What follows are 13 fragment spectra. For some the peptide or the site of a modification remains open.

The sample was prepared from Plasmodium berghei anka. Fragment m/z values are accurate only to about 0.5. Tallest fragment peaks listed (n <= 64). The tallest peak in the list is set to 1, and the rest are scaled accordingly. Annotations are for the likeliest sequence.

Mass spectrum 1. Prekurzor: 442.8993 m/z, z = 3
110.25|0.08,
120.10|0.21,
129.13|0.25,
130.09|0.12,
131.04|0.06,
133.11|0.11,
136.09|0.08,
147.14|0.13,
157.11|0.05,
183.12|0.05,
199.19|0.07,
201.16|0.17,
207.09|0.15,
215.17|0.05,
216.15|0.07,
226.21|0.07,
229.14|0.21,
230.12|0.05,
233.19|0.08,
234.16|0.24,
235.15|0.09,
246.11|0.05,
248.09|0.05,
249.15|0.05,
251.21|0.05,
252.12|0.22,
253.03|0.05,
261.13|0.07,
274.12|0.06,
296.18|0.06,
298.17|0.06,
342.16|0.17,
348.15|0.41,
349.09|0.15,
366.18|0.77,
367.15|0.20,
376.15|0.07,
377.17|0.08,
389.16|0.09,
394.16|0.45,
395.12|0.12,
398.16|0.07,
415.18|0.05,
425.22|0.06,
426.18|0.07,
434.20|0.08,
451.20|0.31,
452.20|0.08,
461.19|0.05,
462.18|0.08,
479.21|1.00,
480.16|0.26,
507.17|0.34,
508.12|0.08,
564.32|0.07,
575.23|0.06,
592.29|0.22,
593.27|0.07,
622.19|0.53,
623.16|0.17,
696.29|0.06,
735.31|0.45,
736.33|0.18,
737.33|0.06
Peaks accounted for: 147.14 -> y1 +K; 234.16 -> y2 +S; 394.16 -> y3 +C[Carbamidomethyl]; 507.17 -> y4 +I; 622.19 -> y5 +D; 735.31 -> y6 +I; 252.12 -> b2 +HN; 366.18 -> b3 +N; 479.21 -> b4 +L; 592.29 -> b5 +I; 129.13 -> y1-H2O; 216.15 -> y2-H2O; 376.15 -> y3-H2O; 377.17 -> y3-NH3; 348.15 -> b3-H2O; 461.19 -> b4-H2O; 462.18 -> b4-NH3; 575.23 -> b5-NH3; 451.20 -> a4; 367.15 -> b3+i; 395.12 -> y3+i; 480.16 -> b4+i; 508.12 -> y4+i; 593.27 -> b5+i; 623.16 -> y5+i; 736.33 -> y6+i
Candidate sequences:
1) HNNLIIDIC[Carbamidomethyl]SK	0.99

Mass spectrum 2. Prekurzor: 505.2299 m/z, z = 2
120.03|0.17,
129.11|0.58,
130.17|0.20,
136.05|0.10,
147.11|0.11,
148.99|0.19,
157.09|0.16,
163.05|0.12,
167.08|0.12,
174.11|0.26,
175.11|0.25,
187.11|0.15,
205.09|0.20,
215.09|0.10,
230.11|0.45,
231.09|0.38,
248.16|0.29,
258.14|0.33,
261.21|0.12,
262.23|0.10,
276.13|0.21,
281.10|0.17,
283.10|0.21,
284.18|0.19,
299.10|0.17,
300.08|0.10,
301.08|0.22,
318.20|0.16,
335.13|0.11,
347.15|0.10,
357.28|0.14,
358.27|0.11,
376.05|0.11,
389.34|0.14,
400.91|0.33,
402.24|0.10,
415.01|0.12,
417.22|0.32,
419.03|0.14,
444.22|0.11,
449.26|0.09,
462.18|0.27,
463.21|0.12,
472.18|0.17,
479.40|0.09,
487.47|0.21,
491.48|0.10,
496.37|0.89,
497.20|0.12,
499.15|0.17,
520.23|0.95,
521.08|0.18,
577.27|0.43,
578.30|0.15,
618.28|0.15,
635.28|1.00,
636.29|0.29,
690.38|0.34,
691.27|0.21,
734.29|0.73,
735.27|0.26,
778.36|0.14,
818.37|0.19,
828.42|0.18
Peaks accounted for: 175.11 -> y1 +R; 335.13 -> y2 +C[Carbamidomethyl]; 463.21 -> y3 +Q; 520.23 -> y4 +G; 635.28 -> y5 +D; 734.29 -> y6 +V; 276.13 -> b2 +QF; 157.09 -> y1-H2O; 258.14 -> b2-H2O; 357.28 -> b3-H2O; 472.18 -> b4-H2O; 248.16 -> a2; 347.15 -> a3; 318.20 -> y5^2 or y2-NH3; 496.37 -> prec-H2O^2; 120.03 -> imm. F; 521.08 -> y4+i; 636.29 -> y5+i; 735.27 -> y6+i
Candidate sequences:
1) QFVDGQC[Carbamidomethyl]R	0.99

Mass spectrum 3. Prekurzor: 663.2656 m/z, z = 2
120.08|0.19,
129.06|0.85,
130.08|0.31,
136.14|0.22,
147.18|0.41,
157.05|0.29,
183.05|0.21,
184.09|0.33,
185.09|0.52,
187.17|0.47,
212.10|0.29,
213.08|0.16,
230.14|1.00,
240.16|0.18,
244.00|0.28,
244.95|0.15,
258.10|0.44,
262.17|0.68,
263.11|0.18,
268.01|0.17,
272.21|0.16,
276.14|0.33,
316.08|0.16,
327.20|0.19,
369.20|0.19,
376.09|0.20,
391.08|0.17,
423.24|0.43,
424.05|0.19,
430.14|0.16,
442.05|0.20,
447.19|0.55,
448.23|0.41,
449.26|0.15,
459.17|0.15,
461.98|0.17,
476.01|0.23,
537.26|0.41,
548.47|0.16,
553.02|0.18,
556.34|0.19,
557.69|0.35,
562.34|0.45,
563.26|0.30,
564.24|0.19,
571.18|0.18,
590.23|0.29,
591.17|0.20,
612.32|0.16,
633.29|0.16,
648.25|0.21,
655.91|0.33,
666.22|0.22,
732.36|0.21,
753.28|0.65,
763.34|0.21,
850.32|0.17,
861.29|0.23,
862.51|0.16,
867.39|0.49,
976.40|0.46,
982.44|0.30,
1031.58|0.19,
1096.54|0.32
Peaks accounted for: 147.18 -> y1 +K; 276.14 -> y2 +E; 423.24 -> y3 +F; 537.26 -> y4 +N; 666.22 -> y5 +E; 753.28 -> y6 +S; 867.39 -> y7 +N; 982.44 -> y8 +D; 1096.54 -> y9 +N; 230.14 -> b2 +N[Deamidated]N; 459.17 -> b4 +ND; 129.06 -> y1-H2O; 212.10 -> b2-H2O; 327.20 -> b3-NH3; 442.05 -> b4-NH3; 316.08 -> a3; 120.08 -> imm. F
Candidate sequences:
1) N[Deamidated]NNDNSENFEK	0.70
2) NN[Deamidated]NDNSENFEK	0.25
The doubt is over which residue is modified.

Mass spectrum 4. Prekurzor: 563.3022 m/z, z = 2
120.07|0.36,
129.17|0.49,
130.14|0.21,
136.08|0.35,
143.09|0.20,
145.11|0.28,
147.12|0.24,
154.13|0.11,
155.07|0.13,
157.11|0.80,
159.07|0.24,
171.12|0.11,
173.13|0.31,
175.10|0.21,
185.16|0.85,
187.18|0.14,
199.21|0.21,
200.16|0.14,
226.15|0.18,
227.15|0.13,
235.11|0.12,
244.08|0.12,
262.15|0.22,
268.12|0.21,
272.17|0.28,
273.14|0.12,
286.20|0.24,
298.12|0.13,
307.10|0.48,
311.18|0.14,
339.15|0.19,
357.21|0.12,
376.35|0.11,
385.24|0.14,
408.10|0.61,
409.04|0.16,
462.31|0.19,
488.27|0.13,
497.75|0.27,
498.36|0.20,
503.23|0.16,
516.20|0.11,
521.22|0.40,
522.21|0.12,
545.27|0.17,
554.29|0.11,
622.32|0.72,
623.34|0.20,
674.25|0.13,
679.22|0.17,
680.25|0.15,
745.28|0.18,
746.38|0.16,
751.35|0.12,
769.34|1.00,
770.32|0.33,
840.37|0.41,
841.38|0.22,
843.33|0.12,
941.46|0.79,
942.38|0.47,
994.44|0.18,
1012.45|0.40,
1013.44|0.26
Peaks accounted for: 147.12 -> y1 +K; 307.10 -> y2 +C[Carbamidomethyl]; 408.10 -> y3 +T; 521.22 -> y4 +L; 622.32 -> y5 +T; 769.34 -> y6 +F; 385.24 -> y6^2; 840.37 -> y7 +A; 941.46 -> y8 +T; 1012.45 -> y9 +A; 185.16 -> b2 +IA; 286.20 -> b3 +T; 357.21 -> b4 +A; 503.23 -> y4-H2O; 751.35 -> y6-H2O; 994.44 -> y9-H2O; 268.12 -> b3-H2O; 339.15 -> b4-H2O; 157.11 -> a2; 554.29 -> prec-H2O^2; 120.07 -> imm. F; 409.04 -> y3+i; 522.21 -> y4+i; 623.34 -> y5+i; 770.32 -> y6+i; 841.38 -> y7+i; 942.38 -> y8+i; 1013.44 -> y9+i
Candidate sequences:
1) IATAFTLTC[Carbamidomethyl]K	0.99

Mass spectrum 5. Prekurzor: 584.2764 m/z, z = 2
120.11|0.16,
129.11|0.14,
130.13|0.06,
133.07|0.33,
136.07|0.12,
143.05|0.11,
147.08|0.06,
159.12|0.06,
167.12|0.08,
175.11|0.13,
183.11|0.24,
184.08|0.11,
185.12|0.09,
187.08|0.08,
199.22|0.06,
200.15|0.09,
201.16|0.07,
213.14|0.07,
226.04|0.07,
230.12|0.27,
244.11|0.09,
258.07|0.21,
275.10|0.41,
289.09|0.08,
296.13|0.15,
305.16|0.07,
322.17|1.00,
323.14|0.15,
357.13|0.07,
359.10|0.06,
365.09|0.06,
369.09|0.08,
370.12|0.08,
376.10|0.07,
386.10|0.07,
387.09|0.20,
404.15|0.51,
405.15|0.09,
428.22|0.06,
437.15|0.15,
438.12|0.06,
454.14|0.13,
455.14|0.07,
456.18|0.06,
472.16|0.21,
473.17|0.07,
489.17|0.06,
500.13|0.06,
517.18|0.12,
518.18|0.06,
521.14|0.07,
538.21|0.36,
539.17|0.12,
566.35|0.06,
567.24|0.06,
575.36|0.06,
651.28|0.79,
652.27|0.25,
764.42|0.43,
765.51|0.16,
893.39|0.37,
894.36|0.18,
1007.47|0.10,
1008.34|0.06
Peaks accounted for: 175.11 -> y1 +R; 322.17 -> y2 +F; 437.15 -> y3 +D; 538.21 -> y4 +T; 651.28 -> y5 +I; 764.42 -> y6 +I; 893.39 -> y7 +E; 1007.47 -> y8 +N; 275.10 -> b2 +C[Carbamidomethyl]N; 404.15 -> b3 +E; 517.18 -> b4 +I; 305.16 -> y2-NH3; 521.14 -> y4-NH3; 258.07 -> b2-NH3; 386.10 -> b3-H2O; 387.09 -> b3-NH3; 500.13 -> b4-NH3; 133.07 -> a1; 376.10 -> a3; 489.17 -> a4; 575.36 -> prec-H2O^2; 120.11 -> imm. F; 405.15 -> b3+i; 438.12 -> y3+i; 539.17 -> y4+i; 652.27 -> y5+i; 765.51 -> y6+i; 894.36 -> y7+i; 1008.34 -> y8+i
Candidate sequences:
1) C[Carbamidomethyl]NEIITDFR	0.99

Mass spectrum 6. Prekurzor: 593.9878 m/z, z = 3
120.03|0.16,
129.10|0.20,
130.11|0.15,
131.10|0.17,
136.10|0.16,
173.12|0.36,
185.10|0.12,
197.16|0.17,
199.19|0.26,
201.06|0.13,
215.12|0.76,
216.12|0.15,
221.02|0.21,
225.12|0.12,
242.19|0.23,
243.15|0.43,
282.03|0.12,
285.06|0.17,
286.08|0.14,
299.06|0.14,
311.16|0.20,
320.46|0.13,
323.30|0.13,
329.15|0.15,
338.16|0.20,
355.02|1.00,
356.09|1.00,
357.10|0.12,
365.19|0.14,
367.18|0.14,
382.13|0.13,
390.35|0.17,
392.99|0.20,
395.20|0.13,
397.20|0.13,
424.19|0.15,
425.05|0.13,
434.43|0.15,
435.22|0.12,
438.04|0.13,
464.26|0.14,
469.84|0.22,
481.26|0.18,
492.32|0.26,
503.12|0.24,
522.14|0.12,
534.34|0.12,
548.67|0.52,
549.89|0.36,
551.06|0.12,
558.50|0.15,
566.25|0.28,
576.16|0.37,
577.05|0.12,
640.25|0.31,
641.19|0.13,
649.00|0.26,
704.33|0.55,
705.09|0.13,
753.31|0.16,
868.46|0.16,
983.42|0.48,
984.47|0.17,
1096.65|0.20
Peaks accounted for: 503.12 -> y4; 640.25 -> y5 +H; 753.31 -> y6 +I; 868.46 -> y7 +D; 983.42 -> y8 +N[Deamidated]; 492.32 -> y8^2; 1096.65 -> y9 +I; 548.67 -> y9^2; 649.00 -> y11^2 +SI; 243.15 -> b2 +EL; 129.10 -> y1-H2O; 225.12 -> b2-H2O; 338.16 -> b3-H2O; 215.12 -> a2; 390.35 -> b7-H2O^2 or y3; 641.19 -> y5+i; 984.47 -> y8+i
Candidate sequences:
1) ELIQSIIN[Deamidated]DIHLNEK	0.99

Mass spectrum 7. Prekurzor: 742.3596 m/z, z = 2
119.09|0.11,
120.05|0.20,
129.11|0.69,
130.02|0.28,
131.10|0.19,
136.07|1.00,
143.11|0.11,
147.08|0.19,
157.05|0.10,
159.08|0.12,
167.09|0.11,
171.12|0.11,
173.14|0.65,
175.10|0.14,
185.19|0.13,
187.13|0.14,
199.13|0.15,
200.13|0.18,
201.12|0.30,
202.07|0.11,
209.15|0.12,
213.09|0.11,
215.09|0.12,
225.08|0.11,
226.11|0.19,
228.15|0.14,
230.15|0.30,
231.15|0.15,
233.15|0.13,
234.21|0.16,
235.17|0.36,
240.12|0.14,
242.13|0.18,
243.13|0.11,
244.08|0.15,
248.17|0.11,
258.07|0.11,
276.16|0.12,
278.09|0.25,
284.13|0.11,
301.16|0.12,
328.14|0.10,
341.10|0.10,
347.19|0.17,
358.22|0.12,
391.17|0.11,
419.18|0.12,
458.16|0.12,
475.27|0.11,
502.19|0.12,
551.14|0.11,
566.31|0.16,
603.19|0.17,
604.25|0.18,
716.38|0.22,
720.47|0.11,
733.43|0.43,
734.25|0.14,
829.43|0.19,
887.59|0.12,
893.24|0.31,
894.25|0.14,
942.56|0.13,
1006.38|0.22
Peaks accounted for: 147.08 -> y1 +K; 234.21 -> y2 +S; 347.19 -> y3 +L; 475.27 -> y4 +Q; 604.25 -> y5 +E; 893.24 -> y7 +C[Carbamidomethyl]E; 1006.38 -> y8 +L; 201.12 -> b2 +SL; 129.11 -> y1-H2O; 173.14 -> a2; 136.07 -> imm. Y; 894.25 -> y7+i
Candidate sequences:
1) SLYNLC[Carbamidomethyl]EEQLSK	0.99

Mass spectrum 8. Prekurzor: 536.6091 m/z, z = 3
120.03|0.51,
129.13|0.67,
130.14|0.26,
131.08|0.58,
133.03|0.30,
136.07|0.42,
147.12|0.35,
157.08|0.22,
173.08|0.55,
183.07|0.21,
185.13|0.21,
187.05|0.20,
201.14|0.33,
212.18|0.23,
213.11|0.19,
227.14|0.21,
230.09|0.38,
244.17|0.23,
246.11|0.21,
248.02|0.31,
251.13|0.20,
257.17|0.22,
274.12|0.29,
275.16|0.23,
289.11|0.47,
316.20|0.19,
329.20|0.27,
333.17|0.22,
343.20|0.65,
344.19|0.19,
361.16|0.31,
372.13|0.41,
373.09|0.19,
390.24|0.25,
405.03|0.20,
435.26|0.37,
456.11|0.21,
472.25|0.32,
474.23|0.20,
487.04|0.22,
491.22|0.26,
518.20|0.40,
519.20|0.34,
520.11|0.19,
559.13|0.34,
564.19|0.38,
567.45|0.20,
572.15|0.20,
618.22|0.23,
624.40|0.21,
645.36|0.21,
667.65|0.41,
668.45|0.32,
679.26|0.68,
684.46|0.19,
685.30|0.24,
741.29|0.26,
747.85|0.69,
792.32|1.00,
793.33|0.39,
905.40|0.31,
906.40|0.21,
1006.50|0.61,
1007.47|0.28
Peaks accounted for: 147.12 -> y1 +K; 275.16 -> y2 +K; 435.26 -> y3 +C[Carbamidomethyl]; 564.19 -> y4 +E; 679.26 -> y5 +D; 792.32 -> y6 +L; 905.40 -> y7 +L; 1006.50 -> y8 +T; 624.40 -> y10^2 +IQ; 747.85 -> y12^2 +C[Carbamidomethyl]S; 274.12 -> b2 +IC[Carbamidomethyl]; 361.16 -> b3 +S; 474.23 -> b4 +I; 257.17 -> y2-H2O; 685.30 -> b6-H2O; 246.11 -> a2; 333.17 -> a3; 343.20 -> b6-H2O^2 or b3-H2O; 456.11 -> b4-H2O or b8-H2O^2; 667.65 -> b11^2 or y11^2; 793.33 -> y6+i; 906.40 -> y7+i; 1007.47 -> y8+i
Candidate sequences:
1) IC[Carbamidomethyl]SIQTLLDEC[Carbamidomethyl]KK	0.99

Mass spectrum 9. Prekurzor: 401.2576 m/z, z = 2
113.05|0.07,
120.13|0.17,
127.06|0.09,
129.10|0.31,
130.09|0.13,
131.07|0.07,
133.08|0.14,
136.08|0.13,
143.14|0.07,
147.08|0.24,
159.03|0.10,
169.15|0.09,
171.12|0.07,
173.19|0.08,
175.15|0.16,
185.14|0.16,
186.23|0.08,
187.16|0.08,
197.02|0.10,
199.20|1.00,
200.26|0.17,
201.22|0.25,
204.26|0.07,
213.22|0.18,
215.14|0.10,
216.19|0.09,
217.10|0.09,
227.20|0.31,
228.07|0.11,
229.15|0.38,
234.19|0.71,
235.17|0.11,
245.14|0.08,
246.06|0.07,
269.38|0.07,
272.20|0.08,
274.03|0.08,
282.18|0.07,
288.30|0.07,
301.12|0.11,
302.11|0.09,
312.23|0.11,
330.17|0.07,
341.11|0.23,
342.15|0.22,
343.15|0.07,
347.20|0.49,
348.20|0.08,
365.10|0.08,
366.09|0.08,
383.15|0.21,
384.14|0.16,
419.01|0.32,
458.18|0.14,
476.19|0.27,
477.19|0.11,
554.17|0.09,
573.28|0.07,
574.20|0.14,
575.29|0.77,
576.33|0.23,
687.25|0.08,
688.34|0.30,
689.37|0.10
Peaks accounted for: 147.08 -> y1 +K; 234.19 -> y2 +S; 347.20 -> y3 +L; 575.29 -> y5 +N[Deamidated]I; 288.30 -> y5^2; 688.34 -> y6 +L; 227.20 -> b2 +LL; 342.15 -> b3 +N[Deamidated]; 129.10 -> y1-H2O; 330.17 -> y3-NH3; 199.20 -> a2; 576.33 -> y5+i; 689.37 -> y6+i
Candidate sequences:
1) LLN[Deamidated]ILSK	0.90
2) IIDILSK	0.10

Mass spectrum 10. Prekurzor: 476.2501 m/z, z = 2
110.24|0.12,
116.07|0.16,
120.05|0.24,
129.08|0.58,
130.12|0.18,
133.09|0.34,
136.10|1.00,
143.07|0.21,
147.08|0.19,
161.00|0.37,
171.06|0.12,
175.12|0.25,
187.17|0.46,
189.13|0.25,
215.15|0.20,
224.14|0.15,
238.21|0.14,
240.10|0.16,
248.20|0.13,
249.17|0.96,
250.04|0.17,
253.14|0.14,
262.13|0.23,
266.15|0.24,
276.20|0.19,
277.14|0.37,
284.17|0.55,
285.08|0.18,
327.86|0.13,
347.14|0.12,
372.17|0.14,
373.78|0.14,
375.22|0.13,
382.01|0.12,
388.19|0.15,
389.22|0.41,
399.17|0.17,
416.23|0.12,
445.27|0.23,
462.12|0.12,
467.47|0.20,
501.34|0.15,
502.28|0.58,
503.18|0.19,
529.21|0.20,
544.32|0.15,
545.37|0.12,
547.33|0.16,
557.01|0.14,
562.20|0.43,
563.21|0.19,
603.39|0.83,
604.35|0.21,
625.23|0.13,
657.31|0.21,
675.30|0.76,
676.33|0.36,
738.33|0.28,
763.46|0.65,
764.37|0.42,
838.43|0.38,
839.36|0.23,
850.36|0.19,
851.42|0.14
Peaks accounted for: 175.12 -> y1 +R; 276.20 -> y2 +T; 389.22 -> y3 +I; 502.28 -> y4 +I; 603.39 -> y5 +T; 763.46 -> y6 +C[Carbamidomethyl]; 850.36 -> y7 +S; 189.13 -> b2 +TS; 171.06 -> b2-H2O; 161.00 -> a2; 467.47 -> prec-H2O^2; 503.18 -> y4+i; 604.35 -> y5+i; 764.37 -> y6+i
Candidate sequences:
1) TSC[Carbamidomethyl]TIITR	0.99

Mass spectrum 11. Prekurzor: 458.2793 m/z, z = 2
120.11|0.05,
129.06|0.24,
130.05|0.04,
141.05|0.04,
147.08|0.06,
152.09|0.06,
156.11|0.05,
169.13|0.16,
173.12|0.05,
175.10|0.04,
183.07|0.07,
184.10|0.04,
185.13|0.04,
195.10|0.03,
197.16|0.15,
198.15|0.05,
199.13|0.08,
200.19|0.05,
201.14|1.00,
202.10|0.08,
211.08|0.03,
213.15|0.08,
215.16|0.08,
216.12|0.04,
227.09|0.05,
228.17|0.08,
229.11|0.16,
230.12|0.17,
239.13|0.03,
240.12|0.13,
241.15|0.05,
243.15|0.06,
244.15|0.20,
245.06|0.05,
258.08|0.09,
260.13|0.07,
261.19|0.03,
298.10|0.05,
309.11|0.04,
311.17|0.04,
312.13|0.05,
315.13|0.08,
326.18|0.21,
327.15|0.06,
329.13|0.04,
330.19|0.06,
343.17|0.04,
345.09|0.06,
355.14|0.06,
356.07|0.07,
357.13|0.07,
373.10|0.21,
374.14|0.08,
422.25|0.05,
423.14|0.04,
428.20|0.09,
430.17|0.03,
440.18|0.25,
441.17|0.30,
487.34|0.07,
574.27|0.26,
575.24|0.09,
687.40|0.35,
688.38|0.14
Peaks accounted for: 147.08 -> y1 +K; 260.13 -> y2 +I; 373.10 -> y3 +L; 487.34 -> y4 +N; 244.15 -> y4^2; 574.27 -> y5 +S; 687.40 -> y6 +I; 229.11 -> b2 +LN[Deamidated]; 129.06 -> y1-H2O; 243.15 -> y2-NH3; 211.08 -> b2-H2O; 201.14 -> a2; 374.14 -> y3+i; 575.24 -> y5+i; 688.38 -> y6+i
Candidate sequences:
1) LN[Deamidated]ISNLIK	0.98

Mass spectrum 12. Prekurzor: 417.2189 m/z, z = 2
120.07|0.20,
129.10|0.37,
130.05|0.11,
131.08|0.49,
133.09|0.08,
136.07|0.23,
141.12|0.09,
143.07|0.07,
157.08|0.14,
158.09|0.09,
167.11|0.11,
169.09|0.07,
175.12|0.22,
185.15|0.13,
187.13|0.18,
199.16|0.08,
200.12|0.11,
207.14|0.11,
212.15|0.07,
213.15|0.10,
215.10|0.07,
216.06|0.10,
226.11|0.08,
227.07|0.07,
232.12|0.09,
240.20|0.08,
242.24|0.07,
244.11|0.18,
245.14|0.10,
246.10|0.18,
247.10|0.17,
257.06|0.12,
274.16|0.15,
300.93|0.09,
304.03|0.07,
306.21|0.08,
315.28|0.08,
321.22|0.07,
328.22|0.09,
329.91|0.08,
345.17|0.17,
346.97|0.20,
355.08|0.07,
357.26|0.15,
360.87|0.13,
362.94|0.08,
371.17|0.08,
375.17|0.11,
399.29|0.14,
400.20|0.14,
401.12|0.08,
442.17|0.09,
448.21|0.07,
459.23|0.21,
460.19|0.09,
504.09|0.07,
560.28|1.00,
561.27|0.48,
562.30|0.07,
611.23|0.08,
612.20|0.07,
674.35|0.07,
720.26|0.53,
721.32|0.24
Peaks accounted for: 175.12 -> y1 +R; 232.12 -> y2 +G; 345.17 -> y3 +L; 459.23 -> y4 +N; 560.28 -> y5 +T; 720.26 -> y6 +C[Carbamidomethyl]; 360.87 -> y6^2; 274.16 -> b2 +LC[Carbamidomethyl]; 375.17 -> b3 +T; 157.08 -> y1-H2O; 215.10 -> y2-NH3; 442.17 -> y4-NH3; 246.10 -> a2; 460.19 -> y4+i; 561.27 -> y5+i; 721.32 -> y6+i
Candidate sequences:
1) LC[Carbamidomethyl]TNLGR	0.99

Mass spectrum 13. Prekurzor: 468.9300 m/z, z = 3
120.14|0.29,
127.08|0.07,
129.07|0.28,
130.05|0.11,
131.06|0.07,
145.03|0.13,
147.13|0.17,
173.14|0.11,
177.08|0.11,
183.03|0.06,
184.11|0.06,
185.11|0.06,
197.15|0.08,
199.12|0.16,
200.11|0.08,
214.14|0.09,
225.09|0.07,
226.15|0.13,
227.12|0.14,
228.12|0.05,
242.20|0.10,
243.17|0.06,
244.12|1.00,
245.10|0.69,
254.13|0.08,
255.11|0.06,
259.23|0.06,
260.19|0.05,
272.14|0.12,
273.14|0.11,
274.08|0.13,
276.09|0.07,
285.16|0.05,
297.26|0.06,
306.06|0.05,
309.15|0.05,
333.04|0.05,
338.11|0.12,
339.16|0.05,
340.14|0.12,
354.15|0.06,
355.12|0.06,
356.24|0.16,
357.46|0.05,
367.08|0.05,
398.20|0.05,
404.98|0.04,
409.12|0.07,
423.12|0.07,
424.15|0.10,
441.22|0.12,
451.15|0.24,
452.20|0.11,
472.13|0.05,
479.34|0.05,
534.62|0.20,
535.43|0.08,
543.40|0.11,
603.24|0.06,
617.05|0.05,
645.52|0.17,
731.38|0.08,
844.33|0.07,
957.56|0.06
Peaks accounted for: 147.13 -> y1 +K; 603.24 -> y5; 731.38 -> y6 +K; 957.56 -> y8 +LL; 479.34 -> y8^2; 617.05 -> y10^2 +FQ; 645.52 -> y11^2 +G; 173.14 -> b2 +N[Deamidated]G; 338.11 -> b6^2; 129.07 -> y1-H2O; 242.20 -> y2-H2O; 356.24 -> y3-NH3; 145.03 -> a2; 543.40 -> y9^2 or b5-H2O; 120.14 -> imm. F
Candidate sequences:
1) N[Deamidated]GFQLLKDDLIK	0.99